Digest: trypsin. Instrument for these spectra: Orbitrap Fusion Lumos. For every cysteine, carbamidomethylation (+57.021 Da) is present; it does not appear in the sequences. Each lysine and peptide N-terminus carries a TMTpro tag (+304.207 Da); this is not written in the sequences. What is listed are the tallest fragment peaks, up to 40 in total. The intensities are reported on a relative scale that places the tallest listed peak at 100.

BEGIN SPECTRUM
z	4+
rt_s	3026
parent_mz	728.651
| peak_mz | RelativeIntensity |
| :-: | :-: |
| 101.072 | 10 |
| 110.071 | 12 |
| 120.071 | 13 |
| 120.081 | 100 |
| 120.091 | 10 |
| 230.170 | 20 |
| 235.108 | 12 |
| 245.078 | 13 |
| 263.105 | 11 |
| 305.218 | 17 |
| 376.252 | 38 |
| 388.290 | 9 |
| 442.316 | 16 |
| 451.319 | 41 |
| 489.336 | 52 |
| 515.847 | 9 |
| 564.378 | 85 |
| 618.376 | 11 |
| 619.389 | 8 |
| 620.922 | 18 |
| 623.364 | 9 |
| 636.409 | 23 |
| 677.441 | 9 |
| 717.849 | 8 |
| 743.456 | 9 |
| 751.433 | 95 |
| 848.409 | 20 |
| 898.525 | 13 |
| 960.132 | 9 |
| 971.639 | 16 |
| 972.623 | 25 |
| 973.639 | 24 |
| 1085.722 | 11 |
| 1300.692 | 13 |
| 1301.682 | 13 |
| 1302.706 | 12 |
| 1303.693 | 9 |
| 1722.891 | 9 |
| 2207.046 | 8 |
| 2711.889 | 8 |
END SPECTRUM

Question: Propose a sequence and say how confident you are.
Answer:
#1 ALFDFNGNDEEDLPFKK [high, 99%]

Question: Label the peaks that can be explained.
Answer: 120.08 imm. F; 751.43 b4; 564.38 y4 2+; 489.34 b2; 451.32 y1; 376.25 b1; 636.41 b3; 620.92 y5 2+; 305.22 cleaved tag; 442.32 y2 2+; 245.08 DE internal; 235.11 FD-CO internal; 263.11 FD internal; 515.85 y3 2+

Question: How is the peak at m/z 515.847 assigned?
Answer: The peak at m/z 515.847 is the ion y3 2+, which here means the last 3 residues (FKK), charge 2+.

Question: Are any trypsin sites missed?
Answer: 1 altogether: after K16.